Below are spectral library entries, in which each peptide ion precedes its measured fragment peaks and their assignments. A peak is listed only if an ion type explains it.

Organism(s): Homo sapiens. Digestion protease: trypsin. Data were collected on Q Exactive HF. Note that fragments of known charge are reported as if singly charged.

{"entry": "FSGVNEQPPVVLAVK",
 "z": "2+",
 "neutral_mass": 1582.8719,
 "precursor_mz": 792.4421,
 "peakList": [[147.1128, 84, "y1"], [207.1122, 109, "a2"], [217.0976, 70, "b2-H2O"], [235.1075, 136, "b2"], [244.0916, 86, "internal NE"], [246.1817, 43, "y2"], [258.1074, 45, "internal EQ"], [274.1179, 232, "b3-H2O"], [292.1290, 132, "b3"], [294.1800, 102, "internal PPV"], [317.2195, 73, "y3"], [372.1508, 58, "internal NEQ"], [393.2493, 208, "internal PPVV"], [430.3023, 106, "y4"], [488.2148, 53, "b5-NH3"], [506.3316, 130, "internal PPVVL"], [529.3691, 77, "y5"], [577.3689, 192, "internal PPVVLA"], [634.2822, 41, "b6"], [725.4929, 86, "y7"], [822.5443, 999, "y8"], [933.5821, 125, "y9-NH3"], [950.6002, 42, "y9"], [1079.6356, 95, "y10"], [1193.6810, 165, "y11"]]}
Confidence: almost certain, 99%

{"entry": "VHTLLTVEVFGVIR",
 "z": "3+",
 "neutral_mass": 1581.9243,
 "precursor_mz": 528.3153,
 "peakList": [[175.1191, 308, "y1"], [183.1115, 157, "internal TV-H2O"], [201.1234, 124, "internal TV"], [237.1347, 122, "b2"], [239.1136, 128, "internal HT"], [444.2939, 581, "y4"], [564.3489, 175, "b5"], [591.3591, 999, "y5"], [647.3907, 399, "b6-H2O"], [665.3952, 136, "b6"], [690.4319, 239, "y6"], [746.4605, 181, "b7-H2O"], [819.4662, 238, "y7"]]}
Confidence: almost certain, 99%